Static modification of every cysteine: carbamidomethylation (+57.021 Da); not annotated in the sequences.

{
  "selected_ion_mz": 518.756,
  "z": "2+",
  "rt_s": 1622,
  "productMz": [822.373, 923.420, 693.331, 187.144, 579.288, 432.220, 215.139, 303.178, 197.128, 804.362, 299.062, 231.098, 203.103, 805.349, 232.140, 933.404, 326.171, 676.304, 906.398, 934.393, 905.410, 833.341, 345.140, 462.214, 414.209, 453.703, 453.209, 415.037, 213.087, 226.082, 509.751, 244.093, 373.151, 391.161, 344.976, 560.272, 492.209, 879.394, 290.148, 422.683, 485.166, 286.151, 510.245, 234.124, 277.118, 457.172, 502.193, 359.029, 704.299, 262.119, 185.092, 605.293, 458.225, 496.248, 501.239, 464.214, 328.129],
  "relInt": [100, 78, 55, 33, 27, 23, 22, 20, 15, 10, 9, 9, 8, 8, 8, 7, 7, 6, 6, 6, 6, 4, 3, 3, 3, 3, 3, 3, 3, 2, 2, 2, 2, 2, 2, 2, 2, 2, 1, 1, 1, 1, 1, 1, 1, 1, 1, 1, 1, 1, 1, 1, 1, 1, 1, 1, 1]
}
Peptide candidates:
#1 ITENFEAGR, firm
PTMs: none
Calculated monoisotopic mass: 1035.4985 Da
Matched intensity: 91%
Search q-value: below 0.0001
Residues the ladder does not order: G8-R9
Annotated peaks:
- y2+ +GR, 232.140
- y3+ +A, 303.178
- y4+ +E, 432.220
- y5+ +F, 579.288
- y5++, 290.148
- y6+ +N, 693.331
- y7+ +E, 822.373
- y8+ +T, 923.420
- y8++, 462.214
- b2+ +IT, 215.139
- b4+ +EN, 458.225
- b5+ +F, 605.293
- y3-NH3+, 286.151
- y4-H2O+, 414.209
- y6-NH3+, 676.304
- y7-H2O+, 804.362
- y7-NH3+, 805.349
- y8-H2O+, 905.410
- y8-NH3+, 906.398
- y8-H2O++, 453.209
- y8-NH3++, 453.703
- b2-H2O+, 197.128
- b3-H2O+, 326.171
- a2+, 187.144
- precursor-H2O++, 509.751
- precursor-NH3++, 510.245
- int(TE-CO), 203.103
- int(TE-H2O), 213.087
- int(EN-H2O), 226.082
- int(TE), 231.098
- int(NF-CO), 234.124
- int(EN), 244.093
- int(NF), 262.119
- int(FE), 277.118
- int(TEN), 345.140
- int(ENF-H2O), 373.151
- int(ENF), 391.161
- int(TENF), 492.209

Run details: Organism: Thermochaetoides thermophila. Experimental condition: material: purified mitochondrial complex I. The proteins had been digested by trypsin. Fragmentation: HCD; instrument: Orbitrap Fusion Lumos.